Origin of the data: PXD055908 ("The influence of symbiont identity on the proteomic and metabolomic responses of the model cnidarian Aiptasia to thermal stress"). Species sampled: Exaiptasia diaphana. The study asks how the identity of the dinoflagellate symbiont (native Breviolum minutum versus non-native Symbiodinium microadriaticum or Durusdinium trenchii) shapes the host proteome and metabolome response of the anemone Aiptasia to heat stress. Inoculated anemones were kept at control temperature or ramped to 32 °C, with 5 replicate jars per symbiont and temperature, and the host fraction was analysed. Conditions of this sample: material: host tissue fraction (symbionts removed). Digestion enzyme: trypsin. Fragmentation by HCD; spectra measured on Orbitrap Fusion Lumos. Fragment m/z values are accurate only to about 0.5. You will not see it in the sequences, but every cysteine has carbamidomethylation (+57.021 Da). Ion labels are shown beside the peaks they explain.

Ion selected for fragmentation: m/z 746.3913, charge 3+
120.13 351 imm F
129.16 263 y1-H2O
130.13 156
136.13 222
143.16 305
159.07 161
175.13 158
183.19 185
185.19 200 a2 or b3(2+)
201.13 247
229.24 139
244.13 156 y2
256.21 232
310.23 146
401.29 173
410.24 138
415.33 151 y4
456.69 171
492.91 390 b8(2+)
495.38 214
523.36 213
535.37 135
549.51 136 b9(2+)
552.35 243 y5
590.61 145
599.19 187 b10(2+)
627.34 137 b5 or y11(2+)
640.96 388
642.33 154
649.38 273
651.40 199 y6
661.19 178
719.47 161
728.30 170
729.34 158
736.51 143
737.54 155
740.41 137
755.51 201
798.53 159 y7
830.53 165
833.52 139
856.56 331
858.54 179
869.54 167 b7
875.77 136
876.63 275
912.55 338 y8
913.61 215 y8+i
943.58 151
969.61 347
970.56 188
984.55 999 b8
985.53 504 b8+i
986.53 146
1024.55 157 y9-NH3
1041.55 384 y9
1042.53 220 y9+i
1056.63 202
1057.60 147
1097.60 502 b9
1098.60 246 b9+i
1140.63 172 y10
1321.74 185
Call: VLREELEDIVENFVHNGPK
Reliability: very strong, 99%
Molecular formula: C99H157N27O32; Theoretical neutral mass: 2236.1488 Da; Matched intensity: 45%; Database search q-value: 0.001; Source protein: Class II aldolase/adducin N-terminal domain-containing protein (A0A913WXE9); Protein's organism: Exaiptasia diaphana; Precursor neutral mass: 2236.152 Da; Stretches of unproven order: V1-E7, N16-G17, P18-K19